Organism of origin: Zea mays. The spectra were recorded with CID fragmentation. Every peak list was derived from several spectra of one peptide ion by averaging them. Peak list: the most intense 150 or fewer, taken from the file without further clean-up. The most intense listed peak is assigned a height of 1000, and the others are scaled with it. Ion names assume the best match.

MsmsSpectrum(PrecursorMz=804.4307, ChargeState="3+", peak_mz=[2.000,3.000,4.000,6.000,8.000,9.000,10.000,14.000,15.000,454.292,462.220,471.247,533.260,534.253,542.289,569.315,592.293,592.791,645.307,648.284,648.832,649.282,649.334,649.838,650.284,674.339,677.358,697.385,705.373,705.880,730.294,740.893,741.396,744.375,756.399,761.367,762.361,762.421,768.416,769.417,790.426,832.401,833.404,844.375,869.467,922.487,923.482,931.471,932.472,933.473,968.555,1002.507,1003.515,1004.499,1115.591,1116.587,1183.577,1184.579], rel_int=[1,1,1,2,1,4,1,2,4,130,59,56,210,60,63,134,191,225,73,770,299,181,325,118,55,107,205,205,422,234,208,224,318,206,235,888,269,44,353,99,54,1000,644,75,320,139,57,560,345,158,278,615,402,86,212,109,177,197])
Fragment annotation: 462.220 [y4] | 533.260 [y5] | 648.284 [y6] | 761.367 [y7] | 832.401 [y8] | 931.471 [y9] | 1002.507 [y10] | 1115.591 [y11] | 454.292 [b5] | 569.315 [b6] | 697.385 [b7] | 768.416 [b8] | 869.467 [b9] | 1183.577 [b12] | 922.487 [b10-18] | 649.282 [y6+i] | 650.284 [y6+2i] | 762.361 [y7+i] | 769.417 [b8+i] | 833.404 [y8+i] | 923.482 [b10-18+i] | 932.472 [y9+i] | 933.473 [y9+2i] | 1003.515 [y10+i] | 1116.587 [y11+i] | 1184.579 [b12+i]
Best hit: VAAVLDQATAQDLLAVALDATGER (99%)
Modifications: none
Theoretical neutral mass: 2410.2704 Da
Share of listed intensity explained: 67%